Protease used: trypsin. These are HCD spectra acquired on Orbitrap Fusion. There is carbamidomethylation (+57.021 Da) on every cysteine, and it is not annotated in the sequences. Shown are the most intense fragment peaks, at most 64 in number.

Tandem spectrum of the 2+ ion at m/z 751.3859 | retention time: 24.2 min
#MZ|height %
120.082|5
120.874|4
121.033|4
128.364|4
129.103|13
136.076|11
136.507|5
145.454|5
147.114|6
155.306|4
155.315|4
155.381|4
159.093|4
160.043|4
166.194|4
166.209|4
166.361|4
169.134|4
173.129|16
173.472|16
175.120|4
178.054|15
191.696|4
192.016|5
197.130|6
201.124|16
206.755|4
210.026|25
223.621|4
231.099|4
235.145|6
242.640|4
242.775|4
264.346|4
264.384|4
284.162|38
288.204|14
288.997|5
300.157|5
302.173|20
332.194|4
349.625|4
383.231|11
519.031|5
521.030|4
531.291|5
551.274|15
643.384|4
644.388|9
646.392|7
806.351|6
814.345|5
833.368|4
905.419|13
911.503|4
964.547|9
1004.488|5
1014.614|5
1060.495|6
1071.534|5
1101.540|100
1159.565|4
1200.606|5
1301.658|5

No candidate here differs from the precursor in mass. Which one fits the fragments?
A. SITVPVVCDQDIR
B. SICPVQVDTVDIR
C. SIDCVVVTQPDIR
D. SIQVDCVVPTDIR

A = SITVPVVCDQDIR.

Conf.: very strong, 99%
Fragment matches: 169.13 is int(VP-CO); 173.13 is a2; 175.12 is y1; 197.13 is int(VP); 201.12 is b2; 284.16 is b3-H2O; 288.20 is y2; 302.17 is b3; 383.23 is b4-H2O; 531.29 is y4; 551.27 is y9++; 806.35 is y6; 905.42 is y7; 1004.49 is y8; 1101.54 is y9; 1200.61 is y10; 1301.66 is y11